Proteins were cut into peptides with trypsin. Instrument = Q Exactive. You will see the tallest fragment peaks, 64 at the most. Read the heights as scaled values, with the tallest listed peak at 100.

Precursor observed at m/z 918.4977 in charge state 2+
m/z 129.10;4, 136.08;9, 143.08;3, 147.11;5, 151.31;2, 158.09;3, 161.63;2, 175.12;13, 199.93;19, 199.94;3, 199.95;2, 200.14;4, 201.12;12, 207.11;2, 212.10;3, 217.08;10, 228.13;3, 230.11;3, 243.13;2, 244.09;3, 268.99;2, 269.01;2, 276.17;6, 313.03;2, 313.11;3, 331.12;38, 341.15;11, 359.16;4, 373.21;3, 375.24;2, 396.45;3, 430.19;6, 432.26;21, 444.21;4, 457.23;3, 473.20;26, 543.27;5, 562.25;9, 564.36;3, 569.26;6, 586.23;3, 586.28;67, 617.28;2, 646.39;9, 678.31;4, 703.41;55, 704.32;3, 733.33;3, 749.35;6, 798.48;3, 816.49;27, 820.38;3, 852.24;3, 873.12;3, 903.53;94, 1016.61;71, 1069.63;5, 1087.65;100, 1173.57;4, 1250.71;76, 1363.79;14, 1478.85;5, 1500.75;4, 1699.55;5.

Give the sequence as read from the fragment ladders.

The precursor's neutral mass is 1834.981 Da, given m/z 918.4977 and charge 2+.

y fragments, read from the C-terminus, starting with one water and one proton (19.018):
y1 175.12: +156.10 = R
y2 276.17: +101.05 = T
y3 375.24: +99.07 = V
y4 432.26: +57.02 = G
y6 646.39: +214.13 = a gap (could be L/I + T, in either order)
y7 703.41: +57.02 = G
y8 816.49: +113.08 = L/I
y9 903.53: +87.04 = S
y10 1016.61: +113.08 = L/I
y11 1087.65: +71.04 = A
y12 1250.71: +163.06 = Y
y13 1363.79: +113.08 = L/I
Last y ion to MH+: 472.20 = residues left unassigned

b series (read from the N-terminus; start 1.007, a proton):
b(n) 143.08: +142.07 = tentatively A + A
b(n) 230.11: +87.03 = S
b(n) 359.16: +129.05 = E
b(n) 473.20: +114.04 = N
b(n) 586.28: +113.08 = L/I
b(n) 749.35: +163.07 = Y
b(n) 820.38: +71.03 = A

Result: [142.07 Da]SENLYALSLG[214.13 Da]GVTR, incomplete where a mass is shown. L stands for leucine or isoleucine, which have the same mass.

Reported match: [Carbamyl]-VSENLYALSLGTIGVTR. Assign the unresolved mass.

142.07 = [Carbamyl]-V (calculated 142.074)
214.13 = TI (calculated 214.132)
The peptide's calculated mass is 1834.979 Da.

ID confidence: 85%
Ion assignments: 136.08 imm(Y) | 143.08 b1 | 158.09 y1-NH3 | 175.12 y1 | 200.14 int NL-CO | 201.12 int LS | 212.10 b2-H2O | 217.08 int SE | 228.13 int NL | 230.11 b2 | 244.09 int EN | 276.17 y2 | 313.11 int SEN-H2O | 331.12 int SEN | 341.15 b3-H2O | 359.16 b3 | 375.24 y3 | 432.26 y4 | 444.21 int SENL | 473.20 b4 | 569.26 b5-NH3 | 586.28 b5 | 646.39 y6 | 703.41 y7 | 749.35 b6 | 798.48 y8-H2O | 816.49 y8 | 820.38 b7 | 903.53 y9 | 1016.61 y10 | 1069.63 y11-H2O | 1087.65 y11 | 1250.71 y12 | 1363.79 y13